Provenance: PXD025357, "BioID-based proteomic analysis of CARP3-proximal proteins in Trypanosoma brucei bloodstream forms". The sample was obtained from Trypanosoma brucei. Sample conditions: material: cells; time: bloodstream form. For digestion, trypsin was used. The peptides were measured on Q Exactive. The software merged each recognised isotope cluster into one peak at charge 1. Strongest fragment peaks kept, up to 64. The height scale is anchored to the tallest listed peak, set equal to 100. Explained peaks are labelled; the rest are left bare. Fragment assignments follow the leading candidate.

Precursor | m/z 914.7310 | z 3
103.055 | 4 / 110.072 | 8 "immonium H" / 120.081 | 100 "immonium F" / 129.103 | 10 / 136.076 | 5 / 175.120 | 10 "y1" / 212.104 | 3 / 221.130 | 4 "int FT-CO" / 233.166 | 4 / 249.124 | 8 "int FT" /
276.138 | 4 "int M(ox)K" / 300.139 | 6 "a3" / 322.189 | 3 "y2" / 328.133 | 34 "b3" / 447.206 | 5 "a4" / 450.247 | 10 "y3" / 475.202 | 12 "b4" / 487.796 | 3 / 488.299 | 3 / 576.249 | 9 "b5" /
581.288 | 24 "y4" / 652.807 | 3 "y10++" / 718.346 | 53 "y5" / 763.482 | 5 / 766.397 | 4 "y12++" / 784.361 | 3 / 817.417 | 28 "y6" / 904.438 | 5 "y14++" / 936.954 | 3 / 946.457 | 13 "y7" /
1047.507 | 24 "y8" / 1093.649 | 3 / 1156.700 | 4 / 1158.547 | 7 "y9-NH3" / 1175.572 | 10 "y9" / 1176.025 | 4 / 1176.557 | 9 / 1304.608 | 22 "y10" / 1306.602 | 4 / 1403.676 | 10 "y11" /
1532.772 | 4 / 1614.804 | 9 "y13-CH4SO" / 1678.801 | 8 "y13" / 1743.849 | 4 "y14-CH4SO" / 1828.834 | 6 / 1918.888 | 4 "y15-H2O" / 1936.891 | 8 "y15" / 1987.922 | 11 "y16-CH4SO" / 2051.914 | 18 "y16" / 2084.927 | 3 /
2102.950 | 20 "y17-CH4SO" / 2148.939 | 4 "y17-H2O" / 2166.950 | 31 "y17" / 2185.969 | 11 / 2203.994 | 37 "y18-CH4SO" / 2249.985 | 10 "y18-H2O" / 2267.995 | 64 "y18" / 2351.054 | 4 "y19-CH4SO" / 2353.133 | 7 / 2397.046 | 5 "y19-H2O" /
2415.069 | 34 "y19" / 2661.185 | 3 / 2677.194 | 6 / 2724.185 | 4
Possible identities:
  C(pyrocam)ALFTDDEEM(ox)KVEQTEVHMQFR 70%